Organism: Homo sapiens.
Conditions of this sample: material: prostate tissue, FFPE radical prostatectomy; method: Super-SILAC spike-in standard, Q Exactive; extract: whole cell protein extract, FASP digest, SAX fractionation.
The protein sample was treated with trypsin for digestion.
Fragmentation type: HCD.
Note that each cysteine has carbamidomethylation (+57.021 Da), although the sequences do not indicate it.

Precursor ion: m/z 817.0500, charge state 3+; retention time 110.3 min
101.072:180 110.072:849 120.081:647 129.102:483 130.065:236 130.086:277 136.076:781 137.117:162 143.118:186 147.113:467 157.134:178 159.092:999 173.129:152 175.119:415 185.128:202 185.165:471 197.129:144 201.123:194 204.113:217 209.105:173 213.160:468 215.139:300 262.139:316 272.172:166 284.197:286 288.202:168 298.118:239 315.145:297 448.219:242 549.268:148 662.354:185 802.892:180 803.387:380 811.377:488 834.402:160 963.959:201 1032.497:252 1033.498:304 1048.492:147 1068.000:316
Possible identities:
#1 WQAHLEFTHNHDVGDLTWDK | high, 99%
Molecular formula: C111H153N31O33; Monoisotopic mass: 2448.1247 Da; Mass error: +1.4 ppm; Share of listed intensity explained: 59%; Cleavages seen: 10 of 19; Protein match: Small G protein signaling modulator 3 (SGSM3, Q96HU1)
Peaks accounted for: 147.113 -> y(1)+; 262.139 -> y(2)+; 448.219 -> y(3)+; 549.268 -> y(4)+; 662.354 -> y(5)+; 834.402 -> y(7)+; 1048.492 -> y(9)+; 963.959 -> y(16)++; 1032.497 -> y(17)++; 1068.000 -> y(18)++; 315.145 -> b(2)+; 129.102 -> y(1)-H2O+; 130.086 -> y(1)-NH3+; 298.118 -> b(2)-NH3+; 811.377 -> prec-NH3+++; 197.129 -> internal-LT-H2O; 209.105 -> internal-AH; 215.139 -> internal-LT; 101.072 -> imm Q; 110.072 -> imm H; 120.081 -> imm F; 159.092 -> imm W